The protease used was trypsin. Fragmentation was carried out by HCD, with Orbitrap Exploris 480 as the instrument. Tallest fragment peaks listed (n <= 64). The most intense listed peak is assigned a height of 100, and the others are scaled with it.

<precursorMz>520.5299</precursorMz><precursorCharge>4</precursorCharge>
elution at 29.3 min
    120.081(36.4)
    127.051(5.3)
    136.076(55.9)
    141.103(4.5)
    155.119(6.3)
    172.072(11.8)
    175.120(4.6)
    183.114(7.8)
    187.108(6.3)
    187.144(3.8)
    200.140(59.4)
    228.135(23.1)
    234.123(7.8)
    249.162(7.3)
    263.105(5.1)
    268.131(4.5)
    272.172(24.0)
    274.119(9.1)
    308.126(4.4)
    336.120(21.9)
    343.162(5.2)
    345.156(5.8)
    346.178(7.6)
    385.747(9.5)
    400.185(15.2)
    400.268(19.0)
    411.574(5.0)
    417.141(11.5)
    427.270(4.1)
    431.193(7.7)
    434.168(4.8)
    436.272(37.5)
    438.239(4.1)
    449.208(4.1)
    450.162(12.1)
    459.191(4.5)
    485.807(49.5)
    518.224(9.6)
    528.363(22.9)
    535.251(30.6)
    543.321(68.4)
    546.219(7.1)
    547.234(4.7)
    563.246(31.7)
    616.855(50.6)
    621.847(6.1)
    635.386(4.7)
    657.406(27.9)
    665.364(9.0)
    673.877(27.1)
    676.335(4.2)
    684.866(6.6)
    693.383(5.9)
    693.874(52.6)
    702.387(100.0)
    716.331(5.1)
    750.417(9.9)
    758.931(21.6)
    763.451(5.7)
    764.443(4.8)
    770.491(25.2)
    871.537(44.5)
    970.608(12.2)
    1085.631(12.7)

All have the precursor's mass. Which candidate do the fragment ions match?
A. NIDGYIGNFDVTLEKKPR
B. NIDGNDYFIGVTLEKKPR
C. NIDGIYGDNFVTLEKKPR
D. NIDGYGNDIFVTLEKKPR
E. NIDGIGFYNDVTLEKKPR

A
The counts of b and y ions that match are 23 for A, 14 for B, 17 for C, 16 for D and 16 for E.

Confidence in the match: firm, 99%
Interpreted peaks:
120.081 → imm(F)
136.076 → imm(Y)
172.072 → int GN
175.120 → y1
200.140 → a2
228.135 → b2
263.105 → int FD
272.172 → y2
336.120 → int DGY
343.162 → b3
385.747 → y6^2
400.185 → b4
400.268 → y3
411.574 → y10^3
427.270 → y7-H2O^2
434.168 → int GNFD
436.272 → y7^2
449.208 → int IDGY
485.807 → y8^2
528.363 → y4
535.251 → a5
543.321 → y9^2
546.219 → b5-NH3
563.246 → b5
616.855 → y10^2
657.406 → y5
665.364 → y11-NH3^2
673.877 → y11^2
676.335 → b6
693.383 → y12-H2O^2
693.874 → y12-NH3^2
702.387 → y12^2
716.331 → b7-NH3
750.417 → y13-NH3^2
758.931 → y13^2
770.491 → y6
871.537 → y7
970.608 → y8
1085.631 → y9